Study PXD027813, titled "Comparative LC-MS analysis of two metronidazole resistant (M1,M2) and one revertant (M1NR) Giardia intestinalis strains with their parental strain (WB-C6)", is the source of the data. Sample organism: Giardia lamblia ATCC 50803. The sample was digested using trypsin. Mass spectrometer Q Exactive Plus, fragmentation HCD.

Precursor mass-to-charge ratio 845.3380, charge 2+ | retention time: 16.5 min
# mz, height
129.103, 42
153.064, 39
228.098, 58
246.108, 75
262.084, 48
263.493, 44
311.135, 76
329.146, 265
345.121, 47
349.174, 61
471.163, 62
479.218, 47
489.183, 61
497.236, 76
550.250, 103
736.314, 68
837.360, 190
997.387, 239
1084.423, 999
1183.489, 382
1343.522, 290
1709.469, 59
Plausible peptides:
- SGTTC[Carbamidomethyl]VSC[Carbamidomethyl]TE[Carbamidomethyl]SNSDK (prob. 0.85)
PTMs: carbamidomethylation on C5, carbamidomethylation on C8 and carbamidomethylation on E10 | Chemical formula: C62H104N20O31S2 | Calculated mass: 1688.6618 Da | Matched intensity: 86% | Protein: VSP with INR (GL50803_0014586, A0A644F893) | Residues: 635-649 | Organism: Giardia intestinalis | Measured neutral mass: 1688.661 Da
Fragment assignments:
y(3): 349.174
y(5): 550.250
y(6): 736.314
y(7): 837.360
y(8): 997.387
y(9): 1084.423
y(10): 1183.489
y(11): 1343.522
b(3): 246.108
y(1)-H2O: 129.103
b(3)-H2O: 228.098
b(4)-H2O: 329.146
b(5)-H2O: 489.183
int TC[Carbamidomethyl]: 262.084